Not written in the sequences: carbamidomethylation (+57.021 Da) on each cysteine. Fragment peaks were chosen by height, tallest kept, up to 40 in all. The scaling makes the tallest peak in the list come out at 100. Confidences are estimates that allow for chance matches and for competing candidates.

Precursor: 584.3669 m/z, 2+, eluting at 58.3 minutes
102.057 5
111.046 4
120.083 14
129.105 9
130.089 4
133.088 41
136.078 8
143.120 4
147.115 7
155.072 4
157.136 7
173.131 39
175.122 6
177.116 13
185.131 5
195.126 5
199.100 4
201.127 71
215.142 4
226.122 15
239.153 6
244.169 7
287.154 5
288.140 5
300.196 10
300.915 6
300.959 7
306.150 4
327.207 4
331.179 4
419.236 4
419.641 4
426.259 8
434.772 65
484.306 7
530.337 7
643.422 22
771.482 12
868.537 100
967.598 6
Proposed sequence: SLVPQLELLR, very strong
Mods: none | Elemental formula: C53H94N14O15 | Bond coverage: 6 of 9 | Stretches of unproven order: S1-L2, E7-L9
Fragment ions: {"imm(E)": 102.06, "a2": 173.13, "y1": 175.12, "b2": 201.13, "int. PQ": 226.12, "b3": 300.20, "y7-NH3^2+": 426.26, "y7^2+": 434.77, "y8^2+": 484.31, "y4": 530.34, "y5": 643.42, "y6": 771.48, "y7": 868.54, "y8": 967.60}

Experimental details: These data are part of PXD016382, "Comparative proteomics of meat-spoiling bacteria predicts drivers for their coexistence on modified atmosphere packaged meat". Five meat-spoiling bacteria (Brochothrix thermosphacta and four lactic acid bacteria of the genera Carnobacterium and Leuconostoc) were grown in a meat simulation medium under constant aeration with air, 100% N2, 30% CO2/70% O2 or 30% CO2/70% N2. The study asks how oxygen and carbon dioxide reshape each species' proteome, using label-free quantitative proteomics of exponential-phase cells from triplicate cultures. Experimental condition: material: bacterial cells; medium: meat simulation medium; time: exponential growth phase. Proteins were cut into peptides with trypsin. Fragment spectra were generated by HCD and measured on Q Exactive HF-X.